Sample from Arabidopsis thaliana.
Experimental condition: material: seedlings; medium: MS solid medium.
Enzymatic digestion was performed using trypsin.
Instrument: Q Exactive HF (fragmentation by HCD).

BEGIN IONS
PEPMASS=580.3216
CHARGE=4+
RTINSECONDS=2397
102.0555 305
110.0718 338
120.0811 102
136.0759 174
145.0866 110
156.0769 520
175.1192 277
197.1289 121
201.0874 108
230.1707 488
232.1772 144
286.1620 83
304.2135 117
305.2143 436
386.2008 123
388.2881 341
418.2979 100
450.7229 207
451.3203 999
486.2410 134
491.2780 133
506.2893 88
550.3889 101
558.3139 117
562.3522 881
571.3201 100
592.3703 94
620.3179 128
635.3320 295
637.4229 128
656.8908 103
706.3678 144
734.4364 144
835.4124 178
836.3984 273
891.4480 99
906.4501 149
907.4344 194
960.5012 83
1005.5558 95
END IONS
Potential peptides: {"[+304.2071]-ADETDAVEADK[+304.2071]NK[+304.2071]": 0.99}
Modified residues: a TMTpro tag on the N-terminus, a TMTpro tag on K11 and a TMTpro tag on K13
Chemical formula: C80[13C]21H167N19[15N]6O35
Calculated mass: 2317.2583 Da
Error: -0.4 ppm
Matched intensity: 30%
Bonds covered: 7 of 12
Measured neutral mass: 2317.257 Da
Explained peaks:
| m/z | ion |
|---|---|
| 451.3203 | y1 |
| 592.3703 | y5^2+ |
| 656.8908 | y6^2+ |
| 491.2780 | b2 |
| 620.3179 | b3 |
| 836.3984 | b5 |
| 907.4344 | b6 |
| 102.0555 | E immonium |
| 305.2143 | intact tag |